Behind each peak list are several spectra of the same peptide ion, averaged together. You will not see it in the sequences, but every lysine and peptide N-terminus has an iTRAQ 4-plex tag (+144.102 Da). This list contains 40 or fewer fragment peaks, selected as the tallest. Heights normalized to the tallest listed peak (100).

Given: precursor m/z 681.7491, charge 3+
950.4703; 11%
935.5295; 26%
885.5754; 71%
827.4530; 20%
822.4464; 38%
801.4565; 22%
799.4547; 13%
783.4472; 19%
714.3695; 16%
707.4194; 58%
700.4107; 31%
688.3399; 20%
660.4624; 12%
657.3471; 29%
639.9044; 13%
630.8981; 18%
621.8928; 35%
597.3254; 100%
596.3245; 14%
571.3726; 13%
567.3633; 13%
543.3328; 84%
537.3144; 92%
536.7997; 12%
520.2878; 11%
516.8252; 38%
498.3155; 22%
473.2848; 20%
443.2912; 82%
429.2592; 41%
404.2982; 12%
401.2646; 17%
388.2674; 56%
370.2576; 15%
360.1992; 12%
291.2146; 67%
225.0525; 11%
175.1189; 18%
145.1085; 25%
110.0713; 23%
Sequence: NTIINTPLFPQKPK (prob. 99%)
PTMs: only the fixed ones; Calculated monoisotopic mass: 2042.2254 Da; Matched intensity: 42%; Bond coverage: 9 of 13; Order not fixed by the main ion series: N1-T2, I4-N5, P7-L8, P10-Q11
Assignments:
291.2146	y(1)+ +K
388.2674	y(2)+ +P
660.4624	y(3)+ +K
885.5754	y(5)+ +PQ
443.2912	y(5)++
516.8252	y(6)++ +F
621.8928	y(8)++ +PL
360.1992	b(2)+ +NT
473.2848	b(3)+ +I
700.4107	b(5)+ +IN
801.4565	b(6)+ +T
370.2576	y(2)-H2O+
783.4472	b(6)-H2O+
498.3155	internal PQK
145.1085	tag ion

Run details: The sample was sourced from Plasmodium falciparum. Fragmentation was done with HCD.